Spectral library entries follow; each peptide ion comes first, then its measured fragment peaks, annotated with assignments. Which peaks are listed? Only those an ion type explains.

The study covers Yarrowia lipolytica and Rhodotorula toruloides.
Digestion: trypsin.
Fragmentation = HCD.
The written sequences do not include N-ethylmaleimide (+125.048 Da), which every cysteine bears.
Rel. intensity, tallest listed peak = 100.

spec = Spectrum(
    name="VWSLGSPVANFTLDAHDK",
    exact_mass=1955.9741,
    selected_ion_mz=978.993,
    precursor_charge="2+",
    mass_to_charge=[258.160, 286.156, 355.178, 373.189, 399.198, 470.237, 585.265, 612.319, 664.340, 698.341, 707.850, 792.913, 799.392, 836.428, 897.489, 929.466, 946.458, 969.992, 1060.508, 1131.549, 1230.614, 1327.669, 1414.702, 1471.725, 1584.804, 1671.846],
    rel=[8, 24, 17, 19, 9, 13, 10, 11, 20, 6, 6, 6, 8, 9, 7, 5, 10, 22, 14, 26, 6, 100, 20, 50, 10, 19],
    label=["a2", "b2", "b3-H2O", "b3", "y3", "y4", "y5", "b6-H2O", "y12++", "y6", "y13++", "y15++", "y7", "y16++", "b9", "y17++", "y8", "precursor-H2O++", "y9", "y10", "y11", "y12", "y13", "y14", "y15", "y16"]
)
Est. probability: 0.99

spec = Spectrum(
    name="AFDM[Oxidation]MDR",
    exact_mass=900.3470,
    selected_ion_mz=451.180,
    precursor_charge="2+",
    mass_to_charge=[120.080, 175.118, 191.117, 219.112, 263.068, 263.102, 290.146, 310.129, 334.139, 342.126, 383.662, 415.661, 419.181, 421.185, 504.222, 568.221, 619.250, 665.239, 683.247, 766.320, 830.316],
    rel=[67, 16, 92, 14, 4, 6, 7, 5, 7, 4, 6, 23, 5, 15, 13, 25, 72, 5, 100, 8, 12],
    label=["immonium F", "y1", "a2", "b2", "internal DM[Oxidation]", "internal FD", "y2", "y5-CH4SO++", "b3", "y5++", "y6-CH4SO++", "y6++", "precursor-CH4SO++", "y3", "y4-CH4SO", "y4", "y5-CH4SO", "y5-H2O", "y5", "y6-CH4SO", "y6"]
)
Est. probability: 0.95

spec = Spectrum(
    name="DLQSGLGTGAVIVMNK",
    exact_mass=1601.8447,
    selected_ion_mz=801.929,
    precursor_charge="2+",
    mass_to_charge=[201.122, 229.117, 261.154, 357.174, 392.196, 491.263, 604.346, 615.328, 678.865, 792.915, 831.472, 932.519, 989.543, 1102.615, 1159.645, 1246.679],
    rel=[40, 21, 19, 24, 31, 29, 34, 14, 26, 14, 44, 19, 100, 16, 46, 82],
    label=["a2", "b2", "y2", "b3", "y3", "y4", "y5", "y13-NH3++", "y14-H2O++", "precursor-H2O++", "y8", "y9", "y10", "y11", "y12", "y13"]
)
Est. probability: 0.99

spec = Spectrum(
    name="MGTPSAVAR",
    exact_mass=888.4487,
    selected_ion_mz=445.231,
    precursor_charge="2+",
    mass_to_charge=[159.076, 175.118, 185.091, 189.068, 246.155, 290.116, 300.676, 342.194, 345.224, 351.200, 370.705, 416.260, 436.225, 503.292, 600.345, 701.393, 740.404, 758.413],
    rel=[5, 10, 6, 22, 5, 18, 65, 43, 8, 9, 13, 14, 8, 34, 100, 8, 11, 32],
    label=["internal GT", "y1", "internal PS", "b2", "y2", "b3", "y6++", "y7-H2O++", "y3", "y7++", "y8-H2O++", "y4", "precursor-H2O++", "y5", "y6", "y7", "y8-H2O", "y8"]
)
Est. probability: 0.99

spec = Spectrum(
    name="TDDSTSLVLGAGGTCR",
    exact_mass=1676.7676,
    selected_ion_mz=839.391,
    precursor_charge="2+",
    mass_to_charge=[332.107, 502.183, 618.266, 689.304, 702.294, 746.324, 801.361, 859.408, 958.479, 1071.565, 1158.592, 1259.633],
    rel=[10, 10, 26, 17, 9, 100, 11, 96, 66, 23, 38, 10],
    label=["b3", "b5-H2O", "y5", "y6", "b7-H2O", "y7", "b8-H2O", "y8", "y9", "y10", "y11", "y12"]
)
Est. probability: 0.99

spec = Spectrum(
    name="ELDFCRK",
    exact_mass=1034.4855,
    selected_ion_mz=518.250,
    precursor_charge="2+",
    mass_to_charge=[120.080, 129.102, 147.111, 215.138, 225.122, 243.133, 339.673, 340.150, 397.186, 453.727, 509.245, 531.270, 678.341, 793.365, 889.385],
    rel=[5, 2, 2, 18, 4, 3, 11, 4, 9, 8, 100, 7, 12, 31, 3],
    label=["immonium F", "y1-H2O", "y1", "a2", "b2-H2O", "b2", "y4++", "b3-H2O", "y5++", "y6++", "precursor-H2O++", "y3", "y4", "y5", "b6"]
)
Est. probability: 0.99